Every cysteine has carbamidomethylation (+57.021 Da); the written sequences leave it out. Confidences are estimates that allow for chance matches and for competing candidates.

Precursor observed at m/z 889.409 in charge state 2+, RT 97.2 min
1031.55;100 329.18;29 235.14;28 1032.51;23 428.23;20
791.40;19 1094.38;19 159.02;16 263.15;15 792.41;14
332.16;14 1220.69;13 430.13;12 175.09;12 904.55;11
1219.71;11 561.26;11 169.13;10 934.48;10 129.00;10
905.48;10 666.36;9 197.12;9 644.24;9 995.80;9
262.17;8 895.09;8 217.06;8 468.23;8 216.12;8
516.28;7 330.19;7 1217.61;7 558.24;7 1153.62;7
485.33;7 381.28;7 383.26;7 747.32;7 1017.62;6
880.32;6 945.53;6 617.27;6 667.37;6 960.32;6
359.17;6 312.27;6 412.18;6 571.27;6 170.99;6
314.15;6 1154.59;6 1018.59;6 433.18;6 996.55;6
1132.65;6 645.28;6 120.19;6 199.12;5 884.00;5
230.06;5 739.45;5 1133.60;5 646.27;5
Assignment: AGWDMWPGPYGQLGSR
Confidence: 0.99
Modified residues: none
Theoretical neutral mass: 1776.8042 Da
Intensity explained: 35%
Bond coverage: 8 of 15
Organism: Mycolicibacterium smegmatis
Residues the ladder does not order: A1-G2, W3-D4, G8-Y10, G11-G14
Ion assignments: y1 at 175.09; y2 at 262.17; y6 at 617.27; y9 at 934.48; y9++ at 468.23; y10 at 1031.55; y10++ at 516.28; y11 at 1217.61; b2 at 129.00; b4 at 430.13; b5 at 561.26; b6 at 747.32; b4-H2O at 412.18; imm W at 159.02; y10 isotope at 1032.51

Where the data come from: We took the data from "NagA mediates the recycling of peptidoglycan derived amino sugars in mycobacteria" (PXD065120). Organism(s): Mycolicibacterium smegmatis. Sample details: material: whole cells; medium: Middlebrook 7H9; time: mid-exponential phase (OD600 0.8); genotype: nagA deletion mutant. Protease used: trypsin. The experiment used Orbitrap Fusion as its mass spectrometer. Low-resolution MS/MS; allow 0.5 m/z on fragment masses.